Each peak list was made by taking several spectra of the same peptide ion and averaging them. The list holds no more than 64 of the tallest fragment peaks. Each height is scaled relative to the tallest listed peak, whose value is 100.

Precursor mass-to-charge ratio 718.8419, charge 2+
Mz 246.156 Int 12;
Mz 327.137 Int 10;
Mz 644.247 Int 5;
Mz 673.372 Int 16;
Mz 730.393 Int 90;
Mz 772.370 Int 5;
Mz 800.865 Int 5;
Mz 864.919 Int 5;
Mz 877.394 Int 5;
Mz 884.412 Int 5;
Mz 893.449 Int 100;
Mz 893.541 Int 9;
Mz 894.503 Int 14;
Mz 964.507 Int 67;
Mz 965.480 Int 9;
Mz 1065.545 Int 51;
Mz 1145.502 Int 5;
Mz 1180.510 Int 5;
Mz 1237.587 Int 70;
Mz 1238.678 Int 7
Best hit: AQGDTAYGANLEAR (confidence 99%)
Modified residues: none
Explained intensity: 83%
Peaks accounted for: 893.45 y8, 730.39 y7, 1237.59 y12, 964.51 y9, 1065.55 y10, 673.37 y6, 246.16 y2

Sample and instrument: Biological source: Zea mays. Note that fragmentation was by CID.